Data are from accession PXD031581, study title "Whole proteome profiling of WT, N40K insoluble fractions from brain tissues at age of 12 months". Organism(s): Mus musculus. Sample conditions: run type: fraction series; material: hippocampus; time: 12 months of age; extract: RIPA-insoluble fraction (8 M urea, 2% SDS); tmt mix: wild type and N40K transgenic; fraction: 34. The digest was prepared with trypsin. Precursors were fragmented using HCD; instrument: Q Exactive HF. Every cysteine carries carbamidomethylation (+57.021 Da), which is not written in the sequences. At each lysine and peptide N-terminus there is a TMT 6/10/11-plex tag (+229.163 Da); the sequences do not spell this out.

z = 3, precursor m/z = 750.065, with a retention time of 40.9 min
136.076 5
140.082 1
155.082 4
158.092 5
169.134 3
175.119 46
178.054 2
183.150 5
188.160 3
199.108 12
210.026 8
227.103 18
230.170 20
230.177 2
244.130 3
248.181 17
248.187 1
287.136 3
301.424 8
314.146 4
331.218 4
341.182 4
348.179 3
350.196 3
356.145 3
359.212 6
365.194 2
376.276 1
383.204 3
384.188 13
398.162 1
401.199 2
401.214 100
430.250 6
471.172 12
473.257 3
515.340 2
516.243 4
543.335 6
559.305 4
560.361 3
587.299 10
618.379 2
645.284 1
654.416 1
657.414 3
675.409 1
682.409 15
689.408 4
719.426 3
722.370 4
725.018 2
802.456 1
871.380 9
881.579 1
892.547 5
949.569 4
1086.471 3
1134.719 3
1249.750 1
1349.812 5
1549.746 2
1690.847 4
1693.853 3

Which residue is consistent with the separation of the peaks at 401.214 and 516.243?
Taking the difference yields 115.029, in agreement with aspartate (D), residue mass 115.027.

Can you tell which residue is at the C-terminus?
That is arginine (R).

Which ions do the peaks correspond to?
175.119 y1; 401.214 y3; 516.243 y4; 645.284 y5; 871.380 y7; 1086.471 y9; 1549.746 y14; 359.212 b1; 430.250 b2; 543.335 b3; 1249.750 b10; 689.408 b11(2+); 802.456 b13(2+); 158.092 y1-NH3; 287.136 y2-NH3; 383.204 y3-H2O; 384.188 y3-NH3; 682.409 b4-NH3; 892.547 b6-NH3; 949.569 b7-NH3; 331.218 a1; 515.340 a3; 155.082 internal GP; 199.108 internal PE-CO; 227.103 internal PE; 341.182 internal GPVS; 356.145 internal PEE; 471.172 internal PEED; 230.170 intact tag

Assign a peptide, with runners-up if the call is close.
  EALRPIGPVSQPEEDPER	firm, 99%

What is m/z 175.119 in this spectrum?
The ion y1 accounts for m/z 175.119: the last residue (R), charge 1+.

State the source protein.
Zinc finger protein 512B (Zfp512b, B7ZCR6), residues 377 to 394.